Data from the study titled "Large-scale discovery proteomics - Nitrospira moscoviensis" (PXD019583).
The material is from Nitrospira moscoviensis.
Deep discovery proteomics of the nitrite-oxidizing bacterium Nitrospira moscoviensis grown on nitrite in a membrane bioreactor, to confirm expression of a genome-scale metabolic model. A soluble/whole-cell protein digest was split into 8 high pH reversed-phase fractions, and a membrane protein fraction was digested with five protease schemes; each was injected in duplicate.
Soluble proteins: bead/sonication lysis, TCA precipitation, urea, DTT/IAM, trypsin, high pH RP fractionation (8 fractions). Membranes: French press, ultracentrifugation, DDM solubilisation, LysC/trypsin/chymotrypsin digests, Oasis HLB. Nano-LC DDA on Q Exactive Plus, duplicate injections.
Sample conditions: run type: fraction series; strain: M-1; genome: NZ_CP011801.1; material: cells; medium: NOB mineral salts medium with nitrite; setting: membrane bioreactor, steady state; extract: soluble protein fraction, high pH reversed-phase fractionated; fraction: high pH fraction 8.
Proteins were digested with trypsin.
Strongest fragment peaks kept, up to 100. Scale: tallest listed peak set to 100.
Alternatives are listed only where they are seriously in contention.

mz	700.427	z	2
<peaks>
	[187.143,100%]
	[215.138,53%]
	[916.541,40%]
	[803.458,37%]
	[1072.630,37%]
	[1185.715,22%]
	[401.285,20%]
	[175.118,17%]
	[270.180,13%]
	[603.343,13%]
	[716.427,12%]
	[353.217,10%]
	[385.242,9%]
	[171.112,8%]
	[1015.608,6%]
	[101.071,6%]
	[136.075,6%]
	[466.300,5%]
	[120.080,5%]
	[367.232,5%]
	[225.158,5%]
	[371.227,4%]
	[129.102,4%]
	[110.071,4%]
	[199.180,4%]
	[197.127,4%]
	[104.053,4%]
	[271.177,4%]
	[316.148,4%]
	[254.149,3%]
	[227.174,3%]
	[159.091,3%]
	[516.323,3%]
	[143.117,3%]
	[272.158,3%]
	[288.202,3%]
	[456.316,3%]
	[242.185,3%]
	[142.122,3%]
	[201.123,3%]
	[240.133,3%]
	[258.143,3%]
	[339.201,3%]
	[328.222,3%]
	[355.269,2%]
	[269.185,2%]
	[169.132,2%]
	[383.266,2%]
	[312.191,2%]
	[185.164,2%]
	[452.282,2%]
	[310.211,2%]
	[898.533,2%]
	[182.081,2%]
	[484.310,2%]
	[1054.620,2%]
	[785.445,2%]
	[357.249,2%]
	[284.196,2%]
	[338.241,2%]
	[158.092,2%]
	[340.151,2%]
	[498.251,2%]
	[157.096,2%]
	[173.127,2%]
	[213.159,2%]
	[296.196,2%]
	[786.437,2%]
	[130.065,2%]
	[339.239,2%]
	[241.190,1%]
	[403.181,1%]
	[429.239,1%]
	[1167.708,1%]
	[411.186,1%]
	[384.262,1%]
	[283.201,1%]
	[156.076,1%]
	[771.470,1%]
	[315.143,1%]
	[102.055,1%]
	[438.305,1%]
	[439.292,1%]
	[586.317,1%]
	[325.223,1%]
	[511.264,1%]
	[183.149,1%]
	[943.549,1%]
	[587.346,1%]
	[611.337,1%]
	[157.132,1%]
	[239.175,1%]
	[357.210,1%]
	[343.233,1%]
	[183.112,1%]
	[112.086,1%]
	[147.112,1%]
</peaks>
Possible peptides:
1. TIIGVLSISDLLR: secure, 99%
PTMs: none; Chemical formula: C63H114N16O19; Calculated monoisotopic mass: 1398.8446 Da; Cleavages seen: 10 of 12; Protein: CBS domain-containing protein (NITMOv2_1283, A0A0K2G9R5); Protein positions: 265-277; Protein's organism: Nitrospira moscoviensis; Order taken from the database: T1-I2, S9-D10
Labelled peaks:
112.09 imm R-NH3
129.10 int(GV-CO)
143.12 int(IG-CO)
157.10 int(GV)
158.09 y1-NH3
171.11 int(IG)
173.13 int(LS-CO)
175.12 y1
183.11 int(LS-H2O)
185.16 int(VL-CO)
187.14 a2
197.13 b2-H2O
199.18 int(II-CO)
201.12 int(LS)
213.16 int(VL)
215.14 b2
227.17 int(II)
270.18 int(IGV)
271.18 y2-NH3
284.20 int(IIG)
288.20 y2
310.21 b3-H2O
316.15 int(ISD)
328.22 b3
357.21 int(GVLS)
357.25 a4
367.23 b4-H2O
383.27 int(IIGV)
384.26 y3-NH3
385.24 b4
401.29 y3
403.18 int(SISD)
456.32 a5
466.30 b5-H2O
484.31 b5
586.32 y5-NH3
603.34 y5
716.43 y6
785.45 y7-H2O
786.44 y7-NH3
803.46 y7
898.53 y8-H2O
916.54 y8
1015.61 y9
1054.62 y10-H2O
1072.63 y10
1167.71 y11-H2O
1185.72 y11